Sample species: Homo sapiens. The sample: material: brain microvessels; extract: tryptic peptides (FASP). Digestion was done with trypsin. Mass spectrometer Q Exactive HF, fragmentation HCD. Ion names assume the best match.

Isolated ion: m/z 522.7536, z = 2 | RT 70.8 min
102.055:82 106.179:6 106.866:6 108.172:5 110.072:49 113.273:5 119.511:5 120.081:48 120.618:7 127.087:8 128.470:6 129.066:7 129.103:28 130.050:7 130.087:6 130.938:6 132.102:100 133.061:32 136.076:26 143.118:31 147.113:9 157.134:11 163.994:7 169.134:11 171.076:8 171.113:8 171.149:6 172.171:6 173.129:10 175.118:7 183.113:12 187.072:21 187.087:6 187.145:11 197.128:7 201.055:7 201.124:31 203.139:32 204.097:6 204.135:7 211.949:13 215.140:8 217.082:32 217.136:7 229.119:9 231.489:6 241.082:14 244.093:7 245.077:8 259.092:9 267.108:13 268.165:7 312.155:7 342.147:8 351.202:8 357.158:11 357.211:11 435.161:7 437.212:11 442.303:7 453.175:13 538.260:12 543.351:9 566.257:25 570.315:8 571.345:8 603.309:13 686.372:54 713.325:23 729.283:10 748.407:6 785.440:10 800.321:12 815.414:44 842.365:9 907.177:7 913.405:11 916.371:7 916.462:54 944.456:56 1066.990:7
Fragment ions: immonium E (102.055) | immonium H (110.072) | immonium F (120.081) | y1 (132.102) | a2 (143.118) | b2 (171.113) | y2 (203.139) | b4 (437.212) | int GEHE (453.175) | a5 (538.260) | b5 (566.257) | b6 (713.325) | b7 (842.365) | b8 (913.405)
Top hit: LGEHEFEAL (confidence 99%)
Modifications: none
Mass error: +0.3 ppm
Matched intensity: 35%
Cleavages seen: 6 of 8
Source protein: Beta-adducin (ADD2, P35612)
Measured neutral mass: 1043.493 Da
Specificity: one end was not made by the enzyme
Stretches of unproven order: L1-G2, E3-H4